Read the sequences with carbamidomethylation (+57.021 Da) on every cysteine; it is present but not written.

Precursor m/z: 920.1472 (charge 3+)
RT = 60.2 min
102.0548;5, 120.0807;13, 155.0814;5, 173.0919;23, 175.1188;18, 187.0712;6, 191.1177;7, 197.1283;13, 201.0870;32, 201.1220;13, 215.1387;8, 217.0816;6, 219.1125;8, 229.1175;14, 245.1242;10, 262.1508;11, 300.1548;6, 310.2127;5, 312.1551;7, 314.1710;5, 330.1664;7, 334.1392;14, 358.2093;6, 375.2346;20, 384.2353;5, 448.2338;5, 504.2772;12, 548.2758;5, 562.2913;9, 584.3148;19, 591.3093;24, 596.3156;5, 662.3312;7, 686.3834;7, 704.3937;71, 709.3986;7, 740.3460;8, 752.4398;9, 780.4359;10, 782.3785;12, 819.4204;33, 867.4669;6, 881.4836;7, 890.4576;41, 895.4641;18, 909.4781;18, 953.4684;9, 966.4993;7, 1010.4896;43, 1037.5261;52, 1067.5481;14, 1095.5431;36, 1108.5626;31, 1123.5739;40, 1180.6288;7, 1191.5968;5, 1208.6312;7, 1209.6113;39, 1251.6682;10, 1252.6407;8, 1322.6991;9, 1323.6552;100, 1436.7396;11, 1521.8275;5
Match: AELGGRPVEGELDLLTAFADLSELSR
Reliability: 0.99
Precursor mass error: +0.5 ppm
Matched intensity: 81%
Backbone bonds with an ion: 21 of 25
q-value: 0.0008
Protein: biotin carboxylase (KCV87_34620, A0AA45R489)
Residues: 722-747
Species: Actinosynnema pretiosum
Order taken from the database: A1-E2, G4-R6, P7-V8
Annotation:
m/z 175.1188: y1+
m/z 262.1508: y2+
m/z 375.2346: y3+
m/z 504.2772: y4+
m/z 591.3093: y5+
m/z 704.3937: y6+
m/z 819.4204: y7+
m/z 890.4576: y8+
m/z 1037.5261: y9+
m/z 1108.5626: y10+
m/z 1209.6113: y11+
m/z 1322.6991: y12+
m/z 201.0870: b2+
m/z 314.1710: b3+
m/z 584.3148: b6+
m/z 780.4359: b8+
m/z 909.4781: b9+
m/z 966.4993: b10+
m/z 1095.5431: b11+
m/z 548.2758: b11++
m/z 1208.6312: b12+
m/z 1323.6552: b13+
m/z 662.3312: b13++
m/z 1436.7396: b14+
m/z 245.1242: y2-NH3+
m/z 358.2093: y3-NH3+
m/z 686.3834: y6-H2O+
m/z 1191.5968: b12-NH3+
m/z 173.0919: a2+
m/z 752.4398: a8+
m/z 881.4836: a9+
m/z 1067.5481: a11+
m/z 1180.6288: a12+
m/z 187.0712: int. EG
m/z 191.1177: int. AF-CO
m/z 197.1283: int. PV
m/z 201.1220: int. LS
m/z 215.1387: int. LT
m/z 217.0816: int. SE
m/z 219.1125: int. AF
m/z 229.1175: int. VE
m/z 300.1548: int. ELG
m/z 312.1551: int. LSE-H2O
m/z 330.1664: int. LSE
m/z 334.1392: int. FAD
m/z 384.2353: int. LGGR
m/z 102.0548: Imm-E
m/z 120.0807: Imm-F

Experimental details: Derived from Actinosynnema pretiosum. Sample conditions: strain: ATCC 31280; material: mycelium cell lysate; genotype: wild type; extract: photoaffinity probe pull-down, streptavidin enrichment; tmt mix: dead-YNE control probe (126) and QG-YNE AP-3 probe (127). Enzymatic digestion was performed using trypsin. Spectra from Orbitrap Fusion Lumos, fragmentation method HCD.